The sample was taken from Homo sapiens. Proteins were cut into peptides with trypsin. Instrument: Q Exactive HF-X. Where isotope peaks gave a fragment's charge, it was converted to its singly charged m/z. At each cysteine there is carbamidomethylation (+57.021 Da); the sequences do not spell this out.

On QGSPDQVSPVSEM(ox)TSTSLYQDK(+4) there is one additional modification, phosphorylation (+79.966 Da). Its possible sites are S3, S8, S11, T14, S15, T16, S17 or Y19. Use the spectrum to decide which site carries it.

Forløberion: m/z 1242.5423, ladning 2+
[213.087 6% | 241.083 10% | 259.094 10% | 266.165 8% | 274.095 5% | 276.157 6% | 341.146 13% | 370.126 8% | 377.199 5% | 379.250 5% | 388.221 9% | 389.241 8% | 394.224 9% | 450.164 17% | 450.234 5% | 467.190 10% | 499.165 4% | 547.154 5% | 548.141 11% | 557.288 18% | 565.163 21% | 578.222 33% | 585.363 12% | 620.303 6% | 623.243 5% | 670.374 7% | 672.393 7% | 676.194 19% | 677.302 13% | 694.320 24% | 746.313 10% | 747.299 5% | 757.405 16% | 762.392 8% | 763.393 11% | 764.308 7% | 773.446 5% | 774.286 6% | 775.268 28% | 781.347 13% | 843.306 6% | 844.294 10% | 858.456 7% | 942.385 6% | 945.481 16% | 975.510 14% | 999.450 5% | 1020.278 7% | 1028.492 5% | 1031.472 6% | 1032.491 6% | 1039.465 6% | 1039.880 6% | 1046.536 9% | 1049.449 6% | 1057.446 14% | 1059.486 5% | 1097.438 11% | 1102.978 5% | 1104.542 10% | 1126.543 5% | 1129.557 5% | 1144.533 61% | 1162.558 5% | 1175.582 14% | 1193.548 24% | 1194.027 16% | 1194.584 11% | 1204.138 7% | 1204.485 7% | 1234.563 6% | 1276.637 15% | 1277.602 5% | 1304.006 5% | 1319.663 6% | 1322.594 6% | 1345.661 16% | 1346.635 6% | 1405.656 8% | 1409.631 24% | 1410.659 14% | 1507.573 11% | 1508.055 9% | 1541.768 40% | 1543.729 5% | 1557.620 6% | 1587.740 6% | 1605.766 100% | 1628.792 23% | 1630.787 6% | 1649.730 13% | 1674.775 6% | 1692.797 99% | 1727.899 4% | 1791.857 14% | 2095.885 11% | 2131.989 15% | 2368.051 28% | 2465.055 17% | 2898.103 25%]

The evidence from b5 at 565.163, y15 at 1692.797 and y19 at 2131.989 fits S3 and not S8. Judged by y12 at 1409.631, y14 at 1605.766 and y15 at 1692.797, the fit is to S3 and not to S11. A modification at S3 accounts for y12 at 1409.631, y14 at 1605.766 and y15 at 1692.797, whereas one at T14 does not. Answer: S3 (QGS(ph)PDQVSPVSEM(ox)TSTSLYQDK(+4)).

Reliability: 99%
Interpreted peaks:
266.165  y2
394.224  y3
557.288  y4
670.374  y5
757.405  y6
858.456  y7
945.481  y8
1046.536  y9
1193.548  y10
1322.594  y11
1409.631  y12
1605.766  y14
1692.797  y15
1791.857  y16
2131.989  y19
565.163  b5
377.199  y3-NH3
1541.768  y14-CH4SO
1587.740  y14-H2O
1628.792  y15-CH4SO
1674.775  y15-H2O
467.190  b5-H3PO4
547.154  b5-H2O
548.141  b5-NH3
676.194  b6-NH3
694.320  b7-H3PO4
774.286  b7-H2O
775.268  b7-NH3
781.347  b8-H3PO4
1057.446  b10-H2O
213.087  PD internal
341.146  PDQ internal